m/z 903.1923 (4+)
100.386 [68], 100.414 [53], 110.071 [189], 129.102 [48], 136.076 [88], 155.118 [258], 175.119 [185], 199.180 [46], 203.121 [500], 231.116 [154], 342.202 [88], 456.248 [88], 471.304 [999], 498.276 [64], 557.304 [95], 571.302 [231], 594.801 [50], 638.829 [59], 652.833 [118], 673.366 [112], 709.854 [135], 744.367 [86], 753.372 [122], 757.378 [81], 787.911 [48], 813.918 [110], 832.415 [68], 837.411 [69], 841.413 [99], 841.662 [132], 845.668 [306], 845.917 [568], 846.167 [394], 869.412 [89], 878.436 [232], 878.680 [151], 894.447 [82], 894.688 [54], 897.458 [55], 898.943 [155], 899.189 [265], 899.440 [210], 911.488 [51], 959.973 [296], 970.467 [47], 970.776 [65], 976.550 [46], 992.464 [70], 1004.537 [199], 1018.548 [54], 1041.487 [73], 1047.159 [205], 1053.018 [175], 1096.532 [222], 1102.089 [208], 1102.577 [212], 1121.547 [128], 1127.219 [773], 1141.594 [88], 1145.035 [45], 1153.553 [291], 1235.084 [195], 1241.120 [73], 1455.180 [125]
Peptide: VMPYRPFIHYNSWYELNINRNNDSDPAKR
How sure: highly likely
PTMs: none; Formula: C162H237N47O46S; Monoisotopic mass: 3608.7372 Da; Intensity explained: 76%; Source protein: Enterotoxin (Amuc_0216, B2UMB0); Neutral mass: 3608.740 Da
Fragment annotation:
110.071: immonium H
136.076: immonium Y
175.119: y1
203.121: a2
231.116: b2
471.304: y4
498.276: int(NINR)
571.302: b9 2+
652.833: b10 2+
673.366: y6
709.854: b11 2+
744.367: b12-H2O 2+
753.372: b12 2+
757.378: y13 2+
813.918: y14 2+
837.411: b13-H2O 2+
845.668: y27 4+
845.917: y27 4+ isotope
846.167: y27 4+ 2nd isotope
869.412: y21 3+
878.436: y15 2+
898.943: parent-NH3 4+
899.189: parent-NH3 4+ isotope
899.440: parent-NH3 4+ 2nd isotope
959.973: y16 2+
976.550: a8
992.464: b15 2+
1004.537: b8
1047.159: b25 3+
1053.018: y17 2+
1096.532: y18 2+
1127.219: y27 3+
1141.594: b9
1145.035: y19-NH3 2+
1153.553: y19 2+
1235.084: y20 2+

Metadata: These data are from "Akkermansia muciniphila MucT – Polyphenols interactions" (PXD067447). Source organism: Akkermansia muciniphila ATCC BAA-835. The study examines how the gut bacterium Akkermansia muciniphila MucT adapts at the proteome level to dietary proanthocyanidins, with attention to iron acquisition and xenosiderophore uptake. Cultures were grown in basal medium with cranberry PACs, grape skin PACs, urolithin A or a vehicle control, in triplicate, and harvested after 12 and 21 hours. The sample: strain: MucT (ATCC BAA-835); material: cells; medium: basal medium; treatment: vehicle control; time: 21 h. Proteolysis was carried out with trypsin. The measurements used Orbitrap Exploris 480 as the mass spectrometer and HCD for fragmentation.